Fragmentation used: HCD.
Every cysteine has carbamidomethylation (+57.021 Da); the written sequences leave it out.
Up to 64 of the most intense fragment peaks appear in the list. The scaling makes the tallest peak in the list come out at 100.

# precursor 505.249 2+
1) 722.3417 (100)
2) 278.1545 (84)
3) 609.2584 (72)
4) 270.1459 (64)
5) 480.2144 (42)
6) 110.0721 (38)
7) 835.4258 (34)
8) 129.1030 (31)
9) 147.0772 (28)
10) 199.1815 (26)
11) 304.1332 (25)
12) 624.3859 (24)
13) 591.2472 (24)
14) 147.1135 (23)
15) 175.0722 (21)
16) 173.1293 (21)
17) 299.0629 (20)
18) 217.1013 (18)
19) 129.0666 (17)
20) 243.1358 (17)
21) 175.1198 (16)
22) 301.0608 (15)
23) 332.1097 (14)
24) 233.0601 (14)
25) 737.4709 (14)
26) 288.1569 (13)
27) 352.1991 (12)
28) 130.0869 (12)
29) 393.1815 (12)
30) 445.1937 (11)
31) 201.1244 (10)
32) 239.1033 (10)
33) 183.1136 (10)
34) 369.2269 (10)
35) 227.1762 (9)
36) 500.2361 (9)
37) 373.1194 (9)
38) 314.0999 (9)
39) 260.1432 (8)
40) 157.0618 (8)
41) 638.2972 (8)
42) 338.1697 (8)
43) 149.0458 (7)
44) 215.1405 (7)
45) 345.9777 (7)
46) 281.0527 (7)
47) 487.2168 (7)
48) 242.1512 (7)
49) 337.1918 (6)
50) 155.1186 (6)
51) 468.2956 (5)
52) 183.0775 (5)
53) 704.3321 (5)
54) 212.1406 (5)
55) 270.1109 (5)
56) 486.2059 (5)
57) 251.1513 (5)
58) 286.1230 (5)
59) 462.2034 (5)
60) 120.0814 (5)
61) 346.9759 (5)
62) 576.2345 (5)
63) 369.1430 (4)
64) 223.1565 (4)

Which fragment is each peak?
y1 +K 147.1135, y2 +M 278.1545, y3 +D 393.1815, y4 +S 480.2144, y5 +E 609.2584, y6 +L 722.3417, y7 +L 835.4258, b2 +SS 175.0722, b3 +L 288.1569, y1-18 129.1030, y1-17 130.0869, y2-18 260.1432, y4-18 462.2034, y5-18 591.2472, y6-18 704.3321, b2-18 157.0618, b3-18 270.1459, a2 147.0772, SL-28 internal 173.1293, SL-18 internal 183.1136, LL-28 internal 199.1815, SL internal 201.1244, LE-28 internal 215.1405, LL internal 227.1762, LE internal 243.1358, ESD-18 internal 314.0999, ESD internal 332.1097, LESD internal 445.1937

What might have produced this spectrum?
#1 SSLLESDMK [99%]